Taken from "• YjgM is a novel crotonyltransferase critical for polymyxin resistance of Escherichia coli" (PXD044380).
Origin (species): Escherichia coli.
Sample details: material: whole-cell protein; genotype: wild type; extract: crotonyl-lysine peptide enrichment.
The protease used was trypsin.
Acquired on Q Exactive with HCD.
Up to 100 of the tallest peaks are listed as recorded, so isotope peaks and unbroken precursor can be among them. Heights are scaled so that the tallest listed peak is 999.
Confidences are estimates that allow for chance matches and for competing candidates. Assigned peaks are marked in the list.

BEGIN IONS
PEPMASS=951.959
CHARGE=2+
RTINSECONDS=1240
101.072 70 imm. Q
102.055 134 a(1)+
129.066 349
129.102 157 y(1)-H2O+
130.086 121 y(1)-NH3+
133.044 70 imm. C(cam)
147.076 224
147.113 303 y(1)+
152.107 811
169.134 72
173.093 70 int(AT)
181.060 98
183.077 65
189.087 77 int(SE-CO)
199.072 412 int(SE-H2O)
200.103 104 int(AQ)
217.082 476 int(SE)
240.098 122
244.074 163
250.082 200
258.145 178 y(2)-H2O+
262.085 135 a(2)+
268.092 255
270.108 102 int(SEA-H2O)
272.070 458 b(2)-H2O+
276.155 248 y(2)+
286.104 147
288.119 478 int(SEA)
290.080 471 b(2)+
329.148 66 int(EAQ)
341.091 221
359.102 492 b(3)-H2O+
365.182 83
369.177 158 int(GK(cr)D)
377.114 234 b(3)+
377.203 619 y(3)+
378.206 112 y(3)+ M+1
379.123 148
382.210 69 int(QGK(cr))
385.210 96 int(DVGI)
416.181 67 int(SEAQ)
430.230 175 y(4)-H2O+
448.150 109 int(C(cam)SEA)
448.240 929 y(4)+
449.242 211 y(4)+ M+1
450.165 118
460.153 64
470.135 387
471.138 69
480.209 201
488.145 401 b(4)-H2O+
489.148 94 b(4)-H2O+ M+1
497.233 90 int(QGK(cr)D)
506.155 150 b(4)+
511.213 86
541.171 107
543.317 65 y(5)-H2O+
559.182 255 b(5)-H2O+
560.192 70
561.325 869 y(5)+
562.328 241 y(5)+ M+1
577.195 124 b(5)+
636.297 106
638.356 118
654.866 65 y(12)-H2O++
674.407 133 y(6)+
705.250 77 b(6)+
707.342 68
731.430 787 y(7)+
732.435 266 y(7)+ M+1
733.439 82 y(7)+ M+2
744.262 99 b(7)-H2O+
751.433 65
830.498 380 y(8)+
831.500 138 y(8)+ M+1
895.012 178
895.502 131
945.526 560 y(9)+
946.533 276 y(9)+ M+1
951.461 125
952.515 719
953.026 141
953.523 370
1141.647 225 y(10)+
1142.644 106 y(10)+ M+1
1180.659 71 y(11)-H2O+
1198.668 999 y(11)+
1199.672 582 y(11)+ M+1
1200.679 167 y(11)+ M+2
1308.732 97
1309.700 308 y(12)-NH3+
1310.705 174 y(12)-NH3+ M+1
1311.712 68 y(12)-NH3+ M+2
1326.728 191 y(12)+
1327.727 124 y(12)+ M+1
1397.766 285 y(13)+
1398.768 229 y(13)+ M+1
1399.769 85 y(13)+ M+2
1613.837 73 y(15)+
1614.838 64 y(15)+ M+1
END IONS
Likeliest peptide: EC(cam)SEAQGK(cr)DVGIIATEK - firm, 99%
Modifications: carbamidomethylation on C2 and crotonylation on K8
Calculated monoisotopic mass: 1901.9041 Da
Share of listed intensity explained: 73%
Protein match: Nitrite reductase (NADH) large subunit (nirB, P08201)
Protein positions: 684-700
Organism: Escherichia coli
Stretches of unproven order: E1-C2